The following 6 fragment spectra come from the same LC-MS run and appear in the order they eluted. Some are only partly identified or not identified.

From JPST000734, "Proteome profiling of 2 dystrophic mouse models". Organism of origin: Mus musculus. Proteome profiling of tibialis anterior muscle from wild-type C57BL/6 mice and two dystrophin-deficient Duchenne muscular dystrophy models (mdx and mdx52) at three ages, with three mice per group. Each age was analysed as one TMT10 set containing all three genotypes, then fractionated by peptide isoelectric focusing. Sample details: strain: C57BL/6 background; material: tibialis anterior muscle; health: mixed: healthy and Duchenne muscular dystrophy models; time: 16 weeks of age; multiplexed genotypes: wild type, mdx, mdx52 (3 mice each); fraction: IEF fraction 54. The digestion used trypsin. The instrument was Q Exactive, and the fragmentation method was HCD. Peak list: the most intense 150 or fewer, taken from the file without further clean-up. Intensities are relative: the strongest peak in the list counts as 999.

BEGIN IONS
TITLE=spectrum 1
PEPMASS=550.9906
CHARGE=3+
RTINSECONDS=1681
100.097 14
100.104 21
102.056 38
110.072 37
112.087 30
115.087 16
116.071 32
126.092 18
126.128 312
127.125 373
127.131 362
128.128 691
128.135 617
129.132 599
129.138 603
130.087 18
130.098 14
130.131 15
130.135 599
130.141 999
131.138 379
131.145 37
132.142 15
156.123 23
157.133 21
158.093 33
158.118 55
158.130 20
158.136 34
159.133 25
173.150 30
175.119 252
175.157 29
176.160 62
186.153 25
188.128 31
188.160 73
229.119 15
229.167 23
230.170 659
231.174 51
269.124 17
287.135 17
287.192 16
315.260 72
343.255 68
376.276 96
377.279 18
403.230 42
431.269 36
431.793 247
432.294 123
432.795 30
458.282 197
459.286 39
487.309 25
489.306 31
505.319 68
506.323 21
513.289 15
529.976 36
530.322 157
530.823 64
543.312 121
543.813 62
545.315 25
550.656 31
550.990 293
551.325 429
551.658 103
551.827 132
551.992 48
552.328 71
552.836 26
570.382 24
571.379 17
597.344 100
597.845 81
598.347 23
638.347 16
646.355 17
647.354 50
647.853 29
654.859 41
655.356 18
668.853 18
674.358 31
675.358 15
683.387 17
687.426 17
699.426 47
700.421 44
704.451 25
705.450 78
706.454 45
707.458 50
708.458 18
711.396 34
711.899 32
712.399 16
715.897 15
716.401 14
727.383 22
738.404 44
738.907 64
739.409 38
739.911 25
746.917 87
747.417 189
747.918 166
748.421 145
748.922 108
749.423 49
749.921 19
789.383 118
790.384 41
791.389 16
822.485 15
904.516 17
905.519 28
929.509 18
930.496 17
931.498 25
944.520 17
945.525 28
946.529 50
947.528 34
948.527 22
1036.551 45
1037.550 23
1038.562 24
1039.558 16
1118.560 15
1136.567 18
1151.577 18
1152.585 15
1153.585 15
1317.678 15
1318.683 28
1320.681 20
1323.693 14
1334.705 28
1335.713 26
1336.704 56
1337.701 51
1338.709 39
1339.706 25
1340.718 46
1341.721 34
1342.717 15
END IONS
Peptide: no peptide assigned

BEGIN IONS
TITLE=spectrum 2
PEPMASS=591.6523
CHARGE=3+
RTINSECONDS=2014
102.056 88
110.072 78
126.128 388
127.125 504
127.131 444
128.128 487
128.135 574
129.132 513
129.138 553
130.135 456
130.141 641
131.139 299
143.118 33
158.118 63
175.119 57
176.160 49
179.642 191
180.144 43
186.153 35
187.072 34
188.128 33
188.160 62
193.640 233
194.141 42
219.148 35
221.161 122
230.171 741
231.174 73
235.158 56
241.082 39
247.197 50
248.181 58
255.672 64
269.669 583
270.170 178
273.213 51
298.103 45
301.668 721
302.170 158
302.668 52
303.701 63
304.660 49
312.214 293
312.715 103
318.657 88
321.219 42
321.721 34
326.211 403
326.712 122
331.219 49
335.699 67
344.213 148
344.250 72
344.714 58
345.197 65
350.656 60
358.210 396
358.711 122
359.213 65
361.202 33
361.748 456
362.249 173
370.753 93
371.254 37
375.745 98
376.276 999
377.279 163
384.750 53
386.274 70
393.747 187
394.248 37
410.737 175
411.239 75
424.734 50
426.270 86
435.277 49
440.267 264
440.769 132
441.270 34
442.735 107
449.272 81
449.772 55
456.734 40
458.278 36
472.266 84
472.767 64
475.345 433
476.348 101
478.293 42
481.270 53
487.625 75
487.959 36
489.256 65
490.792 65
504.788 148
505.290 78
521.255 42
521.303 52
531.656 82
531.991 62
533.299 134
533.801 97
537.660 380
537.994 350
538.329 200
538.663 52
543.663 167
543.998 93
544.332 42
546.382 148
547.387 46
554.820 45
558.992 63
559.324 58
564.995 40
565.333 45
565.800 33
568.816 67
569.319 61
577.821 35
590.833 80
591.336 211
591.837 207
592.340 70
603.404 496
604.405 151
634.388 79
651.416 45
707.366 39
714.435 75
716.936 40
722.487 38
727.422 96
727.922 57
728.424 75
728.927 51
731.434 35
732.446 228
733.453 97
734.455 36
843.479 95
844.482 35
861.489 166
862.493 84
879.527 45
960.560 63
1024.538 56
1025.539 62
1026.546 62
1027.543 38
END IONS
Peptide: (+229.16)-RM(+15.99)S(+79.97)LVEEGAVK(+229.16)
Posterior probability: 99%
Next best: none
Calculated mass: 1771.9309 Da; Explained intensity: 54%; Cleavages seen: 9 of 10
Peaks accounted for:
376.276 y1
475.345 y2
546.382 y3
603.404 y4
732.446 y5
861.489 y6
960.560 y7
386.274 b1
193.640 b1^2
350.656 b3^2
456.734 b5^2
521.255 b6^2
714.435 y5-18
843.479 y6-18
301.668 b3-98^2
358.210 b4-98^2
472.266 b6-98^2
558.992 parent-98^3
102.056 imm. E
230.171 whole tag
126.128 tag reporter
127.125 tag reporter
127.131 tag reporter
128.128 tag reporter
128.135 tag reporter
129.132 tag reporter
129.138 tag reporter
130.135 tag reporter
130.141 tag reporter
131.139 tag reporter
194.141 b1^2 M+1
231.174 whole tag M+1
302.170 b3-98^2 M+1
302.668 b3-98^2 M+2
358.711 b4-98^2 M+1
359.213 b4-98^2 M+2
377.279 y1 M+1
472.767 b6-98^2 M+1
476.348 y2 M+1
547.387 y3 M+1
559.324 parent-98^3 M+1
604.405 y4 M+1
733.453 y5 M+1
734.455 y5 M+2
844.482 y6-18 M+1
862.493 y6 M+1

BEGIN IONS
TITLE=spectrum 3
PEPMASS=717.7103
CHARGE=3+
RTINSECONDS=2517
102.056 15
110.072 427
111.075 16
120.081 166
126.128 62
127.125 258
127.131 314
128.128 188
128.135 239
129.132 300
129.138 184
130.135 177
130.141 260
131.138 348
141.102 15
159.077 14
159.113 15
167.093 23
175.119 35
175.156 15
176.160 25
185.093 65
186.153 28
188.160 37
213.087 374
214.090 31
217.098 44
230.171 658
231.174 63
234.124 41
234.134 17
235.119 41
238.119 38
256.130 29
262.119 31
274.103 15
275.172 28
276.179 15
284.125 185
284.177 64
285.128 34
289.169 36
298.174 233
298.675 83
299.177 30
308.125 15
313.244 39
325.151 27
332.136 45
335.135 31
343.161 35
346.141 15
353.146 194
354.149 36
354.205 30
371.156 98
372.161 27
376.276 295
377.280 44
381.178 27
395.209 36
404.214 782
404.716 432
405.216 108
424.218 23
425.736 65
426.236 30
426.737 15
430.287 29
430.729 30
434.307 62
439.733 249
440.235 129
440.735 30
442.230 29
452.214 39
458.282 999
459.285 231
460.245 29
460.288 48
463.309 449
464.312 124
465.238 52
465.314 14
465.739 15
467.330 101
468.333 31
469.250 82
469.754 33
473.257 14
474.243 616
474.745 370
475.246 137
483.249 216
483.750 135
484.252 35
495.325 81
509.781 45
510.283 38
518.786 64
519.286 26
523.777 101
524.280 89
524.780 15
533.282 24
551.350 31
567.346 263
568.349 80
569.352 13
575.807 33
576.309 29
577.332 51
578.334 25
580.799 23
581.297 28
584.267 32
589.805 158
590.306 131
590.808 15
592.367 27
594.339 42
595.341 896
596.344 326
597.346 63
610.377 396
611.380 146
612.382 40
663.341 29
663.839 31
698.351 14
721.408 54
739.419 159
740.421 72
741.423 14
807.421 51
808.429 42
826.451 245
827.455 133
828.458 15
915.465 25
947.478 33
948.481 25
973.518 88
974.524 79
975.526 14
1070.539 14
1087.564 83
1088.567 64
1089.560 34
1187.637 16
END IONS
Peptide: (+229.16)-K(+100.02)HPDASVNFSEFSK(+229.16)
Posterior probability: 90%
Next best: none
Calculated mass: 2150.1050 Da; Explained intensity: 88%; Cleavages seen: 12 of 13
Peaks accounted for:
376.276 y1
463.309 y2
610.377 y3
739.419 y4
826.451 y5
973.518 y6
1087.564 y7
458.282 b1
595.341 b2
298.174 b2^2
807.421 b4
404.214 b4^2
439.733 b5^2
483.249 b6^2
589.805 b8^2
663.341 b9^2
592.367 y3-18
721.408 y4-18
1070.539 y7-17
577.332 b2-18
289.169 b2-18^2
395.209 b4-18^2
430.729 b5-18^2
947.478 b6-18
474.243 b6-18^2
523.777 b7-18^2
580.799 b8-18^2
581.297 b8-17^2
430.287 a1
567.346 a2
159.077 int AS
185.093 int PD-28
213.087 int PD
234.124 int NF-28
235.119 int HP
262.119 int NF
274.103 int DAS
284.125 int PDA
371.156 int PDAS
584.267 int PDASVN
102.056 imm. E
110.072 imm. H
120.081 imm. F
230.171 whole tag
126.128 tag reporter
127.125 tag reporter
127.131 tag reporter
128.128 tag reporter
128.135 tag reporter
129.132 tag reporter
129.138 tag reporter
130.135 tag reporter
130.141 tag reporter
131.138 tag reporter
111.075 imm. H M+1
214.090 int PD M+1
231.174 whole tag M+1
285.128 int PDA M+1
298.675 b2^2 M+1
299.177 b2^2 M+2
372.161 int PDAS M+1
377.280 y1 M+1
404.716 b4^2 M+1
405.216 b4^2 M+2
440.235 b5^2 M+1
440.735 b5^2 M+2
459.285 b1 M+1
460.288 b1 M+2
464.312 y2 M+1
465.314 y2 M+2
474.745 b6-18^2 M+1
475.246 b6-18^2 M+2
483.750 b6^2 M+1
484.252 b6^2 M+2
524.280 b7-18^2 M+1
524.780 b7-18^2 M+2
568.349 a2 M+1
569.352 a2 M+2
578.334 b2-18 M+1
590.306 b8^2 M+1
590.808 b8^2 M+2
596.344 b2 M+1
597.346 b2 M+2
611.380 y3 M+1
612.382 y3 M+2
663.839 b9^2 M+1
740.421 y4 M+1
741.423 y4 M+2
808.429 b4 M+1
827.455 y5 M+1
828.458 y5 M+2
948.481 b6-18 M+1
974.524 y6 M+1
975.526 y6 M+2
1088.567 y7 M+1

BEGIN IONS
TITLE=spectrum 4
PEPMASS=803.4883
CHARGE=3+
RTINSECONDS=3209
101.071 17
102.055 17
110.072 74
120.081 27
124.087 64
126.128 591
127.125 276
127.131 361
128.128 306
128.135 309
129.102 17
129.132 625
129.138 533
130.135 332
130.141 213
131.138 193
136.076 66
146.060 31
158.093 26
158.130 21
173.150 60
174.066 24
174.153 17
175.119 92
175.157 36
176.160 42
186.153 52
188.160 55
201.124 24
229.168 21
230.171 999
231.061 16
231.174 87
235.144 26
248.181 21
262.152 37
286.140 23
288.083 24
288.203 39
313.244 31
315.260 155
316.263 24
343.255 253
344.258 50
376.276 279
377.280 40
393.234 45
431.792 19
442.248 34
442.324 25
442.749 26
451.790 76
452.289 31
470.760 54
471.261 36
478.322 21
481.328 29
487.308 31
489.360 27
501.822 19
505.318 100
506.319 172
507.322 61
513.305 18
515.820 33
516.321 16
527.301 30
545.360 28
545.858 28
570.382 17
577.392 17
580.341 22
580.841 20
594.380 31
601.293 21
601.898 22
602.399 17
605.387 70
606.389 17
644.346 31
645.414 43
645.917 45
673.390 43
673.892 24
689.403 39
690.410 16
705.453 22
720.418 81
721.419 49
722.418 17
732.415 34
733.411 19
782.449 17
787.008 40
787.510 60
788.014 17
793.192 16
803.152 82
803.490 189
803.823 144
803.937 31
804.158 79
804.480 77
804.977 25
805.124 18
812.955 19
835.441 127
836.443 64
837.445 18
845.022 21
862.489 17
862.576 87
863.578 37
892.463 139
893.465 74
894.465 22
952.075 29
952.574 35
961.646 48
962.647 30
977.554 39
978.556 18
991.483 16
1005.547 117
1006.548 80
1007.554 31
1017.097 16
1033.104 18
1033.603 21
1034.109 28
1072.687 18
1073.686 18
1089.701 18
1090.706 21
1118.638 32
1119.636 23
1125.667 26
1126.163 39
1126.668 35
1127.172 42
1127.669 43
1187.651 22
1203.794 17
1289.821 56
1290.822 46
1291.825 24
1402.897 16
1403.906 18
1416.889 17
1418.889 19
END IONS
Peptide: (+229.16)-IYVDDGLISLQVK(+229.16)EK(+229.16) at M+1
Posterior probability: 99%
Next best: none
Calculated mass: 2406.4342 Da; Explained intensity: 80%; Cleavages seen: 14 of 14
Peaks accounted for:
376.276 y1
505.318 y2
862.576 y3
431.792 y3^2
961.646 y4
481.328 y4^2
1089.701 y5
545.360 y5^2
601.898 y6^2
1289.821 y7
645.414 y7^2
1402.897 y8
787.008 y10^2
1033.104 y14^2
343.255 b1
506.319 b2
605.387 b3
720.418 b4
835.441 b5
892.463 b6
1005.547 b7
1118.638 b8
952.075 b13^2
487.308 y2-18
1072.687 y5-17
1187.651 b9-18
315.260 a1
478.322 a2
577.392 a3
977.554 a7
803.152 parent^3
201.124 int IS
231.061 int DD
286.140 int DGL
288.083 int DDG
101.071 imm. Q
102.055 imm. E
136.076 imm. Y
230.171 whole tag
126.128 tag reporter
127.125 tag reporter
127.131 tag reporter
128.128 tag reporter
128.135 tag reporter
129.132 tag reporter
129.138 tag reporter
130.135 tag reporter
130.141 tag reporter
131.138 tag reporter
231.174 whole tag M+1
316.263 a1 M+1
344.258 b1 M+1
377.280 y1 M+1
507.322 b2 M+1
545.858 y5^2 M+1
602.399 y6^2 M+1
606.389 b3 M+1
645.917 y7^2 M+1
721.419 b4 M+1
722.418 b4 M+2
787.510 y10^2 M+1
788.014 y10^2 M+2
803.490 parent^3 M+1
803.823 parent^3 M+2
804.158 parent^3 M+3
836.443 b5 M+1
837.445 b5 M+2
863.578 y3 M+1
893.465 b6 M+1
894.465 b6 M+2
952.574 b13^2 M+1
962.647 y4 M+1
978.556 a7 M+1
1006.548 b7 M+1
1007.554 b7 M+2
1033.603 y14^2 M+1
1034.109 y14^2 M+2
1073.686 y5-17 M+1
1090.706 y5 M+1
1119.636 b8 M+1
1290.822 y7 M+1
1291.825 y7 M+2
1403.906 y8 M+1

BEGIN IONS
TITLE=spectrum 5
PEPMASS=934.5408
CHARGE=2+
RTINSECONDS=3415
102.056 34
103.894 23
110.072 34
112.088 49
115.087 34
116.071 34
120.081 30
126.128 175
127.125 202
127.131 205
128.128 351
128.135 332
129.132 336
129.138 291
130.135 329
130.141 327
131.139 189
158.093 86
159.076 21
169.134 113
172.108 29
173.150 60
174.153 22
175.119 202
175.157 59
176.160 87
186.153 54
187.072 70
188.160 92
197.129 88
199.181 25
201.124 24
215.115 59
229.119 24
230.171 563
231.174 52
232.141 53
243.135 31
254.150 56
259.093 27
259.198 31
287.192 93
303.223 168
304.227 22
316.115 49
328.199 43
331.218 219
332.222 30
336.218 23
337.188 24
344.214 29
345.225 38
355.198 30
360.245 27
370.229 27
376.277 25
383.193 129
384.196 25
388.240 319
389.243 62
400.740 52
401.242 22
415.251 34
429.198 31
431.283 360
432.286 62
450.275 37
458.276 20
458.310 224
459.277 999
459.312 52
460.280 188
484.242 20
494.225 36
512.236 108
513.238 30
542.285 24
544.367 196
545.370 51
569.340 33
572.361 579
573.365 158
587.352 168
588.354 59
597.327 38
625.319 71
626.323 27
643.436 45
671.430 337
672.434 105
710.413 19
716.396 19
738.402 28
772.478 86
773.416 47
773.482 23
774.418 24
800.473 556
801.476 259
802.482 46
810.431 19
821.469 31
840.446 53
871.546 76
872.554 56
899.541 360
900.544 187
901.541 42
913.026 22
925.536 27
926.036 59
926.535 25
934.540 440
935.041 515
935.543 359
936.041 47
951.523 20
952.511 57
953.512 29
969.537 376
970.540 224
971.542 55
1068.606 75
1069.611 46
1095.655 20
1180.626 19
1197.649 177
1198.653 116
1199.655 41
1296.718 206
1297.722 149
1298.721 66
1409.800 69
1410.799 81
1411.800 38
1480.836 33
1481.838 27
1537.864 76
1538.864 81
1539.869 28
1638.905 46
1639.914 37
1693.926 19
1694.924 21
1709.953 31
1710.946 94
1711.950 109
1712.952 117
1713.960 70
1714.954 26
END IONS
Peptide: no reliable match

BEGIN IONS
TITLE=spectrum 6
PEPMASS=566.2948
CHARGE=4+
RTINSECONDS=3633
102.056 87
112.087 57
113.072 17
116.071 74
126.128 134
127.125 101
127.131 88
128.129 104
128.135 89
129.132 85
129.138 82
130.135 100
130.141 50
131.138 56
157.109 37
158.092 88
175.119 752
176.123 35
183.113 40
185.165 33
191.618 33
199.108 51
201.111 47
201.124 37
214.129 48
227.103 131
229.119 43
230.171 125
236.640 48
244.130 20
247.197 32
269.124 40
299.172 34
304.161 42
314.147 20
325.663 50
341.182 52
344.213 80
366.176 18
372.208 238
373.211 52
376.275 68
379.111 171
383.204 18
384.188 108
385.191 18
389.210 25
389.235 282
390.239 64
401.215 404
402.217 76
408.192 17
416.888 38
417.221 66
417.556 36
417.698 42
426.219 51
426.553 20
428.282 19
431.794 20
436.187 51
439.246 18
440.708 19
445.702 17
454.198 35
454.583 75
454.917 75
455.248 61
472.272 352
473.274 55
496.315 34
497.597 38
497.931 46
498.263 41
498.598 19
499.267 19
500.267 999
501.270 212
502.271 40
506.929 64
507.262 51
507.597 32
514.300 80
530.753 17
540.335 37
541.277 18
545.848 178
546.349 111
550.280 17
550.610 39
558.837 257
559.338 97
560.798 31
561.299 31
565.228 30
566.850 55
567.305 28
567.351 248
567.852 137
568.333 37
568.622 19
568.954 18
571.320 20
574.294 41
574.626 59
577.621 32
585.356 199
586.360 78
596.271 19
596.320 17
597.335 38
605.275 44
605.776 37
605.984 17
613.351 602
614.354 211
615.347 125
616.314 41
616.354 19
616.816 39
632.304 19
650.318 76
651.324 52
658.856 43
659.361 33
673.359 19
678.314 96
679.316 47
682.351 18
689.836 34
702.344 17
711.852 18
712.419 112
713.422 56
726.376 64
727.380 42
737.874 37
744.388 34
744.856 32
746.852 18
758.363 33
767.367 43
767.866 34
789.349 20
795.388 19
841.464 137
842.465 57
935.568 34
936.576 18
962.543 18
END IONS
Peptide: unidentified